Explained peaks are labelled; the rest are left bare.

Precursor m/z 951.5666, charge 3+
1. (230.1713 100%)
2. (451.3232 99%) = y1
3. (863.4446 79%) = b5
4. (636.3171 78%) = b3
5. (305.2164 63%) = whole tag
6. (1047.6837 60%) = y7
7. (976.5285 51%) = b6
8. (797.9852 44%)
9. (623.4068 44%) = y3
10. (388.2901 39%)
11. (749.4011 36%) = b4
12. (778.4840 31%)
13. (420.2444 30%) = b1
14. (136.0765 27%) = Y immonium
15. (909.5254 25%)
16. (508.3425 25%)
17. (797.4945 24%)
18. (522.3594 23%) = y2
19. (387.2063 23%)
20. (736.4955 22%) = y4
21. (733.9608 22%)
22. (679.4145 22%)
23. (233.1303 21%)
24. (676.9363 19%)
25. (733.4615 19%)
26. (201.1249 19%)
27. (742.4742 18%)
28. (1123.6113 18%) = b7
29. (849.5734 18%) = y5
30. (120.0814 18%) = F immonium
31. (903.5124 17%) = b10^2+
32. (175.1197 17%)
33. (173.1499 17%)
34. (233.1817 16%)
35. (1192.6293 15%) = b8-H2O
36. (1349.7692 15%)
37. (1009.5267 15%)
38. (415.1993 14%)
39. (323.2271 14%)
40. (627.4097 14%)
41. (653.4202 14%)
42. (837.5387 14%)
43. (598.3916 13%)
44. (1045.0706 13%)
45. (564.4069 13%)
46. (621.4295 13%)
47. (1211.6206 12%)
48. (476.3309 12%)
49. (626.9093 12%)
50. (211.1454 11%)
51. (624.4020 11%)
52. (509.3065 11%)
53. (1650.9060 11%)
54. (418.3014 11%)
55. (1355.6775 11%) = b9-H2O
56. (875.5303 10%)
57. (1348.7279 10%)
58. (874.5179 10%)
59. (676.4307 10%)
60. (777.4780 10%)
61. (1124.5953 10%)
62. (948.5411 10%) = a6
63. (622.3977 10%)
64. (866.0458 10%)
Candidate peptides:
1) [TMTpro]-DTDINIFSYK[TMTpro]PTLLTAK[TMTpro]	confident
PTMs: a TMTpro tag on the N-terminus, a TMTpro tag on K10 and a TMTpro tag on K17
Chemical formula: C113[13C]21H217N23[15N]6O37
Monoisotopic mass: 2851.6517 Da
Matched intensity: 47%
Backbone bonds with an ion: 12 of 16
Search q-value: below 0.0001
Protein match: Cap-specific mRNA (nucleoside-2'-O-)-methyltransferase 1 (Cmtr1, Q9DBC3)
Order not shown by the fragments: T2-D3, S8-K10, P11-T12

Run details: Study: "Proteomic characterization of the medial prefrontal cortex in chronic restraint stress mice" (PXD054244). Taxon: Mus musculus. Conditions of this sample: material: medial prefrontal cortex. Protease used: trypsin. The measurements were made on Orbitrap Fusion Lumos.